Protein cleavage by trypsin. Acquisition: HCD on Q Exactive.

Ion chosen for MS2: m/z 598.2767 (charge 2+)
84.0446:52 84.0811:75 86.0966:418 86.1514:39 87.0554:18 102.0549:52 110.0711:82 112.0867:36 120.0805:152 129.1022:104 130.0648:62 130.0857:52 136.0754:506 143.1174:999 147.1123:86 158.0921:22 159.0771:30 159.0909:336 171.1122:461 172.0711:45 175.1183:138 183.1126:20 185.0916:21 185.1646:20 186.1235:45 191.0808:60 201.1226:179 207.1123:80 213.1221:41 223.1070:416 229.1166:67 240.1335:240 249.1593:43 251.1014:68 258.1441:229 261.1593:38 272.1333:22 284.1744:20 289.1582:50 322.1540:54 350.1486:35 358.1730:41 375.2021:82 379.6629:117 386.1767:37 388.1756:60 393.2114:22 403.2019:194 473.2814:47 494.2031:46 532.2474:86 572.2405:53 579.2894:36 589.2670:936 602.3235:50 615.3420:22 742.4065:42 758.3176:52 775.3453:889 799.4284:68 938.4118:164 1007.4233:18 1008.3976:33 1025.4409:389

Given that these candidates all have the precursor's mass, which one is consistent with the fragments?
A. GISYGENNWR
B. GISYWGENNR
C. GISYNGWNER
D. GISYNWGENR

B - GISYWGENNR.

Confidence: 0.99
Assignments: 175.1183 [y1], 289.1582 [y2], 403.2019 [y3], 532.2474 [y4], 589.2670 [y5], 775.3453 [y6], 388.1756 [y6(2+)], 938.4118 [y7], 1025.4409 [y8], 171.1122 [b2], 258.1441 [b3], 158.0921 [y1-NH3], 272.1333 [y2-NH3], 386.1767 [y3-NH3], 572.2405 [y5-NH3], 758.3176 [y6-NH3], 379.6629 [y6-NH3(2+)], 1007.4233 [y8-H2O], 240.1335 [b3-H2O], 143.1174 [a2], 183.1126 [int. IS-H2O], 201.1226 [int. IS], 223.1070 [int. SY-CO], 251.1014 [int. SY], 322.1540 [int. YW-CO], 350.1486 [int. YW], 494.2031 [int. SYWG], 84.0446 [imm. E-H2O], 86.0966 [imm. L/I], 87.0554 [imm. N], 102.0549 [imm. E], 112.0867 [imm. R-NH3], 136.0754 [imm. Y], 159.0909 [imm. W]